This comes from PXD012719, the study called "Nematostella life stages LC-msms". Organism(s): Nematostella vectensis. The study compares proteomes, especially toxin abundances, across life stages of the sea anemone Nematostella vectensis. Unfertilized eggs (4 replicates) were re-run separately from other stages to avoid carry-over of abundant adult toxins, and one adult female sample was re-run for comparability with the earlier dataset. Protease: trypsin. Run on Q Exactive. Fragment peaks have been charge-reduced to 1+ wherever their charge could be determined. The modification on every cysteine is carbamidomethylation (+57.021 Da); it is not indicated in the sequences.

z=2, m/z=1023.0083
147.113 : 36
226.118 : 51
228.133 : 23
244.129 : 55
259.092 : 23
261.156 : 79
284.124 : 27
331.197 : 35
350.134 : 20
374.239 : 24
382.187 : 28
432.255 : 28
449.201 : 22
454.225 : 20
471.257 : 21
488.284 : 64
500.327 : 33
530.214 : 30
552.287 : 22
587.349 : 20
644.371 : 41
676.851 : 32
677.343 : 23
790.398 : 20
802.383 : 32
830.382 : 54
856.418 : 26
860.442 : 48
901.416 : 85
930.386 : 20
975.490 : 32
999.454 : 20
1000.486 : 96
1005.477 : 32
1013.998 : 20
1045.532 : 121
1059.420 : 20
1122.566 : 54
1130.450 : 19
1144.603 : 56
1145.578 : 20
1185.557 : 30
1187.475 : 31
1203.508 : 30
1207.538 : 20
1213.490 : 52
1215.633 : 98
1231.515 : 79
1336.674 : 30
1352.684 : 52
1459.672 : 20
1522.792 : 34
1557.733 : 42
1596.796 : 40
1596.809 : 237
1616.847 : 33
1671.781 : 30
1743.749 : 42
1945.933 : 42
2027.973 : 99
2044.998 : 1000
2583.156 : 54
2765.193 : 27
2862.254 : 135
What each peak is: 147.113 = y1 +K, 261.156 = y2 +N, 374.239 = y3 +L, 488.284 = y4 +N, 587.349 = y5 +V, 644.371 = y6 +G, 860.442 = y8 +SE, 1045.532 = y10 +GQ, 1144.603 = y11 +V, 1215.633 = y12 +A, 1352.684 = y13 +H, 676.851 = y13++, 1596.809 = y15 +PF, 856.418 = y16++ +D, 1945.933 = y18 +SF, 449.201 = b4, 830.382 = b7 +PFH, 901.416 = b8 +A, 1000.486 = b9 +V, 1185.557 = b11 +GQ, 1557.733 = b15, 1671.781 = b16 +N, 244.129 = y2-NH3, 471.257 = y4-NH3, 790.398 = y15-NH3++, 802.383 = a7, 1013.998 = precursor-H2O++, 2044.998 = precursor, 228.133 = int(AVG), 350.134 = int(SFD), 382.187 = int(PFH)
Peptide matches: {"VSFDPFHAVGQSEGVNLNK": "99%"}
Formula: C91H137N25O29 | Calculated mass: 2044.0014 Da | Share of listed intensity explained: 67% | From protein: Uncharacterized protein (NEMVEDRAFT_v1g239742, A7RPB9) | Observed mass: 2044.002 Da | Residues the ladder does not order: S2-F3, P5-F6, G10-Q11, S12-E13